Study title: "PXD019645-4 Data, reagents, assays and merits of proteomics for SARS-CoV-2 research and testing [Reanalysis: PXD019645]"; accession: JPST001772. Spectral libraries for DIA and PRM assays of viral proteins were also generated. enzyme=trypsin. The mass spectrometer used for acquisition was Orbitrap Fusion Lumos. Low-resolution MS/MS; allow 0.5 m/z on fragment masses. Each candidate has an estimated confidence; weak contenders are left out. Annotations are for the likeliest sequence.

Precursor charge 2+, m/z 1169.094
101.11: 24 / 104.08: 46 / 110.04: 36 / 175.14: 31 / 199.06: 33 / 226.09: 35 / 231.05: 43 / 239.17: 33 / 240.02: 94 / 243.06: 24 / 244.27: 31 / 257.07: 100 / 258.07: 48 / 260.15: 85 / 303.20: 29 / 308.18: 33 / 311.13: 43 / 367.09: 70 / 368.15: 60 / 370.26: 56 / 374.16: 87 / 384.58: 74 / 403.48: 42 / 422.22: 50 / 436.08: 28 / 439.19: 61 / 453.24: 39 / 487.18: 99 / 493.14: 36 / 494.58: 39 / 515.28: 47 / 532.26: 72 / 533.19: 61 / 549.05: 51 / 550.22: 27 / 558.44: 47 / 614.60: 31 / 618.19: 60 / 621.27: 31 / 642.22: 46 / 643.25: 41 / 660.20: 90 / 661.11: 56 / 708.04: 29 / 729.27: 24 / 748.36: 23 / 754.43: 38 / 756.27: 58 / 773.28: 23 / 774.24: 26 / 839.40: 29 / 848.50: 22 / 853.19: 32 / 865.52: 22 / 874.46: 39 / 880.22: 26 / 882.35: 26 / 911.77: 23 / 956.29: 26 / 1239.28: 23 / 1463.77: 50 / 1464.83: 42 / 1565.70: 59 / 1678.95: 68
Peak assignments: imm M 104.08, y1 175.14, y2 303.20, y3 374.16, y4 487.18, b5 532.26, y5 618.19, b6-H2O 642.22, b6 660.20, y6-NH3 729.27, b7-NH3 756.27, b7 773.28, y15^2+ 839.40, b8 874.46, y13 1463.77, y13 isotope 1464.83
Best candidate: SGMQQQITPQPPLNAQMLAQR - 90%
Mods: none
Monoisotopic mass: 2336.1729 Da
Explained intensity: 29%
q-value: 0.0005
Stretches of unproven order: S1-Q5, P9-Q16